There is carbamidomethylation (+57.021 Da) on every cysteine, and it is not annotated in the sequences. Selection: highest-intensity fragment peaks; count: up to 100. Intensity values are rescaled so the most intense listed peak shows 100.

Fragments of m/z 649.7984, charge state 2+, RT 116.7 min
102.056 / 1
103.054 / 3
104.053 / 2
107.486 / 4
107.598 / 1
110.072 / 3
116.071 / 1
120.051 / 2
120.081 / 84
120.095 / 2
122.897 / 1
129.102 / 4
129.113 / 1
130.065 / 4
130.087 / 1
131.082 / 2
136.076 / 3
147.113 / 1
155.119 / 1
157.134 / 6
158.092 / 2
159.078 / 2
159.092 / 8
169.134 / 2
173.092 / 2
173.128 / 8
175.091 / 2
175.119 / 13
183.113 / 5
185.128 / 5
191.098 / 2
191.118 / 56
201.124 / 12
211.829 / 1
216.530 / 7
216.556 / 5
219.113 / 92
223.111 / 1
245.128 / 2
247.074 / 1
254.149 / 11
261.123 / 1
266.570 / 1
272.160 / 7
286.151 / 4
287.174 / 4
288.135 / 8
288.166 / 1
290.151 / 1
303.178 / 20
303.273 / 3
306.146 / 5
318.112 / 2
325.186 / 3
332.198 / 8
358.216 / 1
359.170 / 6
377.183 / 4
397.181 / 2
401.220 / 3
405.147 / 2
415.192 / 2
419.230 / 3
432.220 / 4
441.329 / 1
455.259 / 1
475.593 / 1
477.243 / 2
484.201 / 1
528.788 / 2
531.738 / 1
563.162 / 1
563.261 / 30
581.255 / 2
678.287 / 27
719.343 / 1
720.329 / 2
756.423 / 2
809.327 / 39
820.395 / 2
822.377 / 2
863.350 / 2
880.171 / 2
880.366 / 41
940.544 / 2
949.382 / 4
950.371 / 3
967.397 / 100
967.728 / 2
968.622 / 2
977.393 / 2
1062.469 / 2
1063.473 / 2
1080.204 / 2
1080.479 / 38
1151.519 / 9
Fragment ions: y1 +R 175.119, y2 +Q 303.178, y3 +E 432.220, y4 +M 563.261, y5 +D 678.287, y6 +M 809.327, y7 +A 880.366, y8 +S 967.397, y8^2 484.201, y9 +L 1080.479, y10 +A 1151.519, b2 +FA 219.113, b3 +L 332.198, b4 +S 419.230, y1-NH3 158.092, y2-NH3 286.151, y3-NH3 415.192, y8-H2O 949.382, y8-NH3 950.371, y9-H2O 1062.469, y9-H2O^2 531.738, b4-H2O 401.220, a2 191.118, int SA-CO 131.082, int AL-CO 157.134, int SA 159.078, int LS-CO 173.128, int LS-H2O 183.113, int AL 185.128, int LS 201.124, int MD 247.074, int ALS-H2O 254.149, int ALS 272.160, int AMD 318.112, imm. E 102.056, imm. M 104.053, imm. F 120.081, imm. R 129.113, y9-H2O 13C 1063.473
Assignment: FALSAMDMEQR
Match probability: 99%
Mods: none | Formula: C54H87N15O18S2 | Calculated monoisotopic mass: 1297.5795 Da | Explained intensity: 83% | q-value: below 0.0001 | Measured neutral mass: 1297.582 Da

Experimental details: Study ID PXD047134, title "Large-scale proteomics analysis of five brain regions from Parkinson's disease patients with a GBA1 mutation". The sample was obtained from Homo sapiens. Sample conditions: material: brain tissue; clinical group: control. Digestion enzyme: trypsin. Spectra were recorded on Q Exactive HF using HCD fragmentation.